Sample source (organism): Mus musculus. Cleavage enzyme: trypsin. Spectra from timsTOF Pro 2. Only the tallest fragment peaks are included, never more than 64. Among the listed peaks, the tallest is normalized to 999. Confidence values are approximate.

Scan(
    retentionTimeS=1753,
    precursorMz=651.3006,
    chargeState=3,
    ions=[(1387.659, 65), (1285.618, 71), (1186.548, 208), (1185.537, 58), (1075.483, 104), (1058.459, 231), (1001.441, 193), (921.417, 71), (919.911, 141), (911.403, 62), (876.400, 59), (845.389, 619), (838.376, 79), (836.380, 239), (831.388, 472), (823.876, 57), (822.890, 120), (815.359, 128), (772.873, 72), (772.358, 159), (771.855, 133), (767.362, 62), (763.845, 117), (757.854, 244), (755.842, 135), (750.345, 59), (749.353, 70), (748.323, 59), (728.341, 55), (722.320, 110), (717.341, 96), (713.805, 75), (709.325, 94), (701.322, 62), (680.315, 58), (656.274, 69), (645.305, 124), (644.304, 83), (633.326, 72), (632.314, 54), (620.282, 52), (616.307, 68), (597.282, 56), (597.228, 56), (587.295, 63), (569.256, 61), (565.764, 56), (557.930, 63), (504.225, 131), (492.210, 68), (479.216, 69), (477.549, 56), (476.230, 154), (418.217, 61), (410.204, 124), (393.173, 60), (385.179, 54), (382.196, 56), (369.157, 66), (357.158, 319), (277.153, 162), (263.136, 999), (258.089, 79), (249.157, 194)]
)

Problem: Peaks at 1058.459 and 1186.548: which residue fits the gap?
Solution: A gap of 128.089 fits lysine (K), residue mass 128.095.

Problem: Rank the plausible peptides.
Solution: LYTEHGNGEGKPC[+57.0215]VFPF (99%)

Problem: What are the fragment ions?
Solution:
263.136,y2
410.204,y3
838.376,y15^2
919.911,y16^2
277.153,b2
644.304,b5
701.322,b6
815.359,b7
1001.441,b9
1058.459,b10
1186.548,b11
722.320,b13^2
771.855,b14^2
845.389,b15^2
911.403,y16-NH3^2
492.210,b9-H2O^2
713.805,b13-NH3^2
836.380,b15-H2O^2
249.157,a2
616.307,a5
645.305,precursor-H2O^3
258.089,internal-PC[+57.0215]
357.158,internal-PC[+57.0215]V
504.225,internal-PC[+57.0215]VF
772.358,b14^2+i

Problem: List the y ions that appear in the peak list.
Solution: y2, y3, y15 and y16.

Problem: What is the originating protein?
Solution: Matrix metalloproteinase-9 (Mmp9, P41245), residues 276 to 292.